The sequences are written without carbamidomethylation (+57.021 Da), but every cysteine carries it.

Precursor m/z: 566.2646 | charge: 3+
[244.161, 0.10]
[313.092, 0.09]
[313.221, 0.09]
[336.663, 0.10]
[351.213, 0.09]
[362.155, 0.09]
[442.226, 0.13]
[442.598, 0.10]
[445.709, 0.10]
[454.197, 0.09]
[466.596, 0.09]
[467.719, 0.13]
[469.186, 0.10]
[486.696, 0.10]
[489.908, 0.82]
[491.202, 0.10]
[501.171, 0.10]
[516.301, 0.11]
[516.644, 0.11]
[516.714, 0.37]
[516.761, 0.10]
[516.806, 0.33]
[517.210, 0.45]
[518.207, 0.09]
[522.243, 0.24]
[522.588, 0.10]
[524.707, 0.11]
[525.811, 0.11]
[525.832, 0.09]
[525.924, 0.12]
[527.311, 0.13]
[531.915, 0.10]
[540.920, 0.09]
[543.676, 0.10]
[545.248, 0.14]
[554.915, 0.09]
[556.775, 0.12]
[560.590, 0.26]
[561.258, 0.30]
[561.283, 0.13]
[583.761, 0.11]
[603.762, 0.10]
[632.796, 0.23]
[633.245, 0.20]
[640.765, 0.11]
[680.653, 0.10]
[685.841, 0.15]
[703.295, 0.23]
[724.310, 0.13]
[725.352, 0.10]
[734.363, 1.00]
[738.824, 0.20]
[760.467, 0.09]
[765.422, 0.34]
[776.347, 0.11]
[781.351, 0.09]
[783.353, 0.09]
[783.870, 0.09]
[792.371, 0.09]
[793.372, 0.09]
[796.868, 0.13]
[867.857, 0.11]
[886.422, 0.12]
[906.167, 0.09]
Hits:
1. NDPY[+79.9663]KPHPHDLVGK (confidence 60%)
Precursor neutral mass: 1695.772 Da
Ion assignments:
[244.161, 0.10] "unknown"
[313.092, 0.09] "unknown"
[313.221, 0.09] "unknown"
[336.663, 0.10] "unknown"
[351.213, 0.09] "unknown"
[362.155, 0.09] "unknown"
[442.226, 0.13] "unknown"
[442.598, 0.10] "unknown"
[445.709, 0.10] "unknown"
[454.197, 0.09] "unknown"
[466.596, 0.09] "unknown"
[467.719, 0.13] "unknown"
[469.186, 0.10] "int(PY[+79.9663]K)"
[486.696, 0.10] "unknown"
[489.908, 0.82] "y12+++"
[491.202, 0.10] "unknown"
[501.171, 0.10] "unknown"
[516.301, 0.11] "unknown"
[516.644, 0.11] "unknown"
[516.714, 0.37] "unknown"
[516.761, 0.10] "unknown"
[516.806, 0.33] "unknown"
[517.210, 0.45] "unknown"
[518.207, 0.09] "unknown"
[522.243, 0.24] "unknown"
[522.588, 0.10] "unknown"
[524.707, 0.11] "unknown"
[525.811, 0.11] "unknown"
[525.832, 0.09] "unknown"
[525.924, 0.12] "unknown"
[527.311, 0.13] "unknown"
[531.915, 0.10] "unknown"
[540.920, 0.09] "unknown"
[543.676, 0.10] "unknown"
[545.248, 0.14] "unknown"
[554.915, 0.09] "unknown"
[556.775, 0.12] "unknown"
[560.590, 0.26] "parent-NH3+++"
[561.258, 0.30] "unknown"
[561.283, 0.13] "unknown"
[583.761, 0.11] "unknown"
[603.762, 0.10] "unknown"
[632.796, 0.23] "unknown"
[633.245, 0.20] "unknown"
[640.765, 0.11] "unknown"
[680.653, 0.10] "unknown"
[685.841, 0.15] "y11++"
[703.295, 0.23] "int(PY[+79.9663]KPH)"
[724.310, 0.13] "unknown"
[725.352, 0.10] "y12-H2O++"
[734.363, 1.00] "y12++"
[738.824, 0.20] "b12-NH3++"
[760.467, 0.09] "unknown"
[765.422, 0.34] "y7+"
[776.347, 0.11] "unknown"
[781.351, 0.09] "unknown"
[783.353, 0.09] "y13-NH3++"
[783.870, 0.09] "unknown"
[792.371, 0.09] "unknown"
[793.372, 0.09] "unknown"
[796.868, 0.13] "unknown"
[867.857, 0.11] "unknown"
[886.422, 0.12] "unknown"
[906.167, 0.09] "unknown"

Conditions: Material from Homo sapiens was analysed. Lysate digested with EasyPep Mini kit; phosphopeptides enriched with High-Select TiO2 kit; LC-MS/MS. Sample details: strain: HEK293T; material: cell lysate; extract: TiO2 phosphopeptide enrichment. Digested with trypsin.